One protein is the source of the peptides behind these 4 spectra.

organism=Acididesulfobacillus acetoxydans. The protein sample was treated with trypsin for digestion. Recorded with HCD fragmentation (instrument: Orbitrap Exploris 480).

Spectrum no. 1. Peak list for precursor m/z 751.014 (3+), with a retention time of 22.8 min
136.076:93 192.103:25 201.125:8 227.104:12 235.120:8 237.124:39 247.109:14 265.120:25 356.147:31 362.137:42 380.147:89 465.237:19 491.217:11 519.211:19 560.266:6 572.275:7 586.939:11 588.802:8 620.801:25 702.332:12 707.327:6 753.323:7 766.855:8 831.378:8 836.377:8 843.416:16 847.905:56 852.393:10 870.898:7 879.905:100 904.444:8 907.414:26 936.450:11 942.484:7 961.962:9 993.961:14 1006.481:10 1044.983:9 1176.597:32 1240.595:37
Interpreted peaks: 560.266 -> y4+, 707.327 -> y5+ +F, 836.377 -> y6+ +E, 907.414 -> y7+ +A, 1006.481 -> y8+ +V, 572.275 -> y9++ +H, 1240.595 -> y10+ +P, 620.801 -> y10++, 702.332 -> y11++ +Y, 766.855 -> y12++ +E, 831.378 -> y13++ +E, 879.905 -> y14++ +P, 936.450 -> y15++ +L, 993.961 -> y16++ +D, 265.120 -> b2+ +YT, 380.147 -> b3+ +D, 843.416 -> y7-CH4SO+, 942.484 -> y8-CH4SO+, 1176.597 -> y10-CH4SO+, 588.802 -> y10-CH4SO++, 847.905 -> y14-CH4SO++, 870.898 -> y14-H2O++, 904.444 -> y15-CH4SO++, 961.962 -> y16-CH4SO++, 247.109 -> b2-H2O+, 362.137 -> b3-H2O+, 237.124 -> a2+, 227.104 -> int(PE), 235.120 -> int(PH), 356.147 -> int(PEE), 519.211 -> int(PEEY), 753.323 -> int(PEEYPH), 136.076 -> immonium Y
Best candidate: YTDLPEEYPHVAEFHTM(ox)R
Probability correct: 0.99

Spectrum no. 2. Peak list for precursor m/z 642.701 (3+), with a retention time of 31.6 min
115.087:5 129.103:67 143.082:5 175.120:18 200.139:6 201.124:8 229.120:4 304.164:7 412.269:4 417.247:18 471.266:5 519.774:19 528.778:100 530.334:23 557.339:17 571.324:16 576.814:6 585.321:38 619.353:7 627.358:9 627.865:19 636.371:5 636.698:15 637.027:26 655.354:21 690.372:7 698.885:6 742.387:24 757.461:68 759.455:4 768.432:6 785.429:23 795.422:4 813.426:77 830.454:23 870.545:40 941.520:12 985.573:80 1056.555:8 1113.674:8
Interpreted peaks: 175.120 -> y1+ +R, 304.164 -> y2+ +E, 417.247 -> y3+ +L, 530.334 -> y4+ +L, 757.461 -> y6+ +LN, 870.545 -> y7+ +L, 985.573 -> y8+ +D, 1113.674 -> y9+ +K, 557.339 -> y9++, 636.371 -> y11++ +SA, 143.082 -> b2+ +AA, 412.269 -> b4+ +IR, 655.354 -> b6+ +NE, 742.387 -> b7+ +S, 813.426 -> b8+ +A, 941.520 -> b9+ +K, 471.266 -> b9++, 1056.555 -> b10+ +D, 528.778 -> b10++, 585.321 -> b11++ +L, 698.885 -> b13++ +LN, 627.865 -> y11-NH3++, 795.422 -> b8-H2O+, 519.774 -> b10-H2O++, 576.814 -> b11-NH3++, 690.372 -> b13-NH3++, 115.087 -> a2+, 627.358 -> a6+, 785.429 -> a8+, 636.698 -> prec-H2O+++, 637.027 -> prec-NH3+++, 200.139 -> int(AK), 201.124 -> int(DL-CO), 229.120 -> int(DL)
Best candidate: AAIRNESAKDLLNLLER
Probability correct: 0.99

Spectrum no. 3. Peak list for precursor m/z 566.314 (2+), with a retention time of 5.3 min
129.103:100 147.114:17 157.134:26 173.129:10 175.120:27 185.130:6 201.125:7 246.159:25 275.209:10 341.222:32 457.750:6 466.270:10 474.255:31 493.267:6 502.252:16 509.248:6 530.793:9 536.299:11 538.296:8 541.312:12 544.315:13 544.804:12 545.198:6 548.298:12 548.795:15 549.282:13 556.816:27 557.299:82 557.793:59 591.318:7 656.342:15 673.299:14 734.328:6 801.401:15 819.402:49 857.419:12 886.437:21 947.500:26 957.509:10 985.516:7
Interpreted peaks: 147.114 -> y1+ +K, 275.209 -> y2+ +K, 541.312 -> y4+ +HE, 656.342 -> y5+ +D, 819.402 -> y6+ +Y, 947.500 -> y7+ +K, 474.255 -> y7++, 530.793 -> y8++ +L, 185.130 -> b2+ +AL, 591.318 -> b5+ +KYD, 857.419 -> b7+ +HE, 985.516 -> b8+ +K, 493.267 -> b8++, 129.103 -> y1-H2O+, 801.401 -> y6-H2O+, 157.134 -> a2+
Best candidate: ALKYDHEKK
Probability correct: 0.99

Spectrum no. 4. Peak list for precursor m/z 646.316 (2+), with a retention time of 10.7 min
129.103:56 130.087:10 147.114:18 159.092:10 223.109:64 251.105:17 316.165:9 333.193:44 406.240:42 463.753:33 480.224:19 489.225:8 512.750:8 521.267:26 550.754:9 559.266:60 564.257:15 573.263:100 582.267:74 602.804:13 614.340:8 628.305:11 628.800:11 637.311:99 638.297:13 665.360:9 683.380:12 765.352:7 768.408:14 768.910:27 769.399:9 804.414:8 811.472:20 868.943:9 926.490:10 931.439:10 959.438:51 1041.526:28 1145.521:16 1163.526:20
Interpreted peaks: 147.114 -> y1+ +K, 333.193 -> y2+ +W, 683.380 -> y5+ +RGH, 811.472 -> y6+ +K, 406.240 -> y6++, 926.490 -> y7+ +D, 463.753 -> y7++, 1041.526 -> y8+ +D, 521.267 -> y8++, 602.804 -> y9++ +Y, 251.105 -> b2+ +SY, 765.352 -> b6+, 959.438 -> b8+ +GH, 480.224 -> b8++, 1145.521 -> b9+ +W, 573.263 -> b9++, 129.103 -> y1-H2O+, 130.087 -> y1-NH3+, 316.165 -> y2-NH3+, 512.750 -> y8-NH3++, 564.257 -> b9-H2O++, 223.109 -> a2+, 931.439 -> a8+, 637.311 -> prec-H2O++, 159.092 -> immonium W
Best candidate: SYDDKRGHWK
Probability correct: 0.99

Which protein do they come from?
Sulfite reductase (NADPH) (DEACI_0668, A0A8S0W6P1).

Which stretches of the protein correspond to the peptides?
AAIRNESAKDLLNLLER (27-43), SYDDKRGHWK (44-53), YTDLPEEYPHVAEFHTMR (71-88), ALKYDHEKK (259-267).

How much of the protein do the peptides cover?
The protein has 395 residues and they cover 54 of them (14%).